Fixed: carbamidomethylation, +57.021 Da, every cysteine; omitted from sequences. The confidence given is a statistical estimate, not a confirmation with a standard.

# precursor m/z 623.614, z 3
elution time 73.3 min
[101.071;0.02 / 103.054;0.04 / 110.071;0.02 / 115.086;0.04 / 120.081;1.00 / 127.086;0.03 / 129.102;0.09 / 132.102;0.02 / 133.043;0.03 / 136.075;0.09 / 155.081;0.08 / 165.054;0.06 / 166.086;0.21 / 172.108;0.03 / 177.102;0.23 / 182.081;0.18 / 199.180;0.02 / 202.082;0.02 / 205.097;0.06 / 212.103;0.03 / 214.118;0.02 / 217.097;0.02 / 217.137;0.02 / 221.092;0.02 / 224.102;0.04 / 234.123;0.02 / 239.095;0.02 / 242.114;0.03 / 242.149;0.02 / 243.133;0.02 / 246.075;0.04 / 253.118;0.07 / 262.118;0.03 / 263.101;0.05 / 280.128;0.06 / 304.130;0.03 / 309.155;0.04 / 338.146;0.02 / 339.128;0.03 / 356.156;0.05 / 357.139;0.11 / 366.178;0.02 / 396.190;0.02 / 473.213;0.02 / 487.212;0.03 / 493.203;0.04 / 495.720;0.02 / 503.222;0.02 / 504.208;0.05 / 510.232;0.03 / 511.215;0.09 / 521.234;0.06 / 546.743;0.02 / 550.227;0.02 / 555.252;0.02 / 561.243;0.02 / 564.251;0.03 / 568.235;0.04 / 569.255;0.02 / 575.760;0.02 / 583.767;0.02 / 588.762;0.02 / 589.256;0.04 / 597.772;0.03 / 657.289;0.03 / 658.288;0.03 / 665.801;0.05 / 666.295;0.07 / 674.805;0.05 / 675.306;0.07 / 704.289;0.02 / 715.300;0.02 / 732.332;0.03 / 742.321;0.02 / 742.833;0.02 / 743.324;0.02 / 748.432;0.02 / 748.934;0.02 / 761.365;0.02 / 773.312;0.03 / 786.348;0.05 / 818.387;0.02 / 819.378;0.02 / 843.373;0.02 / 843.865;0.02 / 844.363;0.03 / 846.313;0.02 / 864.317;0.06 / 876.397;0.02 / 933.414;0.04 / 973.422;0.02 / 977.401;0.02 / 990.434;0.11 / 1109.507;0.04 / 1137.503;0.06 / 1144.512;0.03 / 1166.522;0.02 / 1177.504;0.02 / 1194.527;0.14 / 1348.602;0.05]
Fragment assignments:
ion	m/z
imm. F	120.081
internal-GP-CO	127.086
internal-GP	155.081
y1	166.086
a2	177.102
internal-SN	202.082
b2	205.097
internal-GPG	212.103
internal-PGS-H2O	224.102
a3	234.123
internal-PGS	242.114
b3	262.118
y2-NH3	263.101
y2	280.128
internal-GPGP	309.155
internal-PGSN	356.156
b11-NH3^2	487.212
b11^2	495.720
y5-H2O	503.222
y5-NH3	504.208
internal-PGPGSN	510.232
y5	521.234
b12^2	569.255
b13-H2O^2	588.762
b13-NH3^2	589.256
b13^2	597.772
y7-H2O	657.289
y7-NH3	658.288
b15-H2O^2	665.801
b15-NH3^2	666.295
b15^2	674.805
y7	675.306
y8-NH3	715.300
y8	732.332
b17-H2O^2	742.833
b17-NH3^2	743.324
b18-H2O^2	786.348
b9	819.378
b19-H2O^2	843.373
b19-NH3^2	843.865
b19-NH3^2 iso1	844.363
b10	876.397
b11-NH3	973.422
b11	990.434
a12	1109.507
b12	1137.503
b13-NH3	1177.504
b13	1194.527
b15	1348.602
Best candidate: GFGDSR[Dimethyl]GGGGNFGPGPGSNF
Assignment confidence: 0.80

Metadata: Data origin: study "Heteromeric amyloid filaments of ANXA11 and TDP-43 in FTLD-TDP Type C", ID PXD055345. The material is from Homo sapiens. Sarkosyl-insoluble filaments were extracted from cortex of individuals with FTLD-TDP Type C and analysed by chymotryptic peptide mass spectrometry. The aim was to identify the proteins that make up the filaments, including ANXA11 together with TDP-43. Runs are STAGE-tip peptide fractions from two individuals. Digestion protease: chymotrypsin. Fragmentation: HCD; instrument: Q Exactive Plus.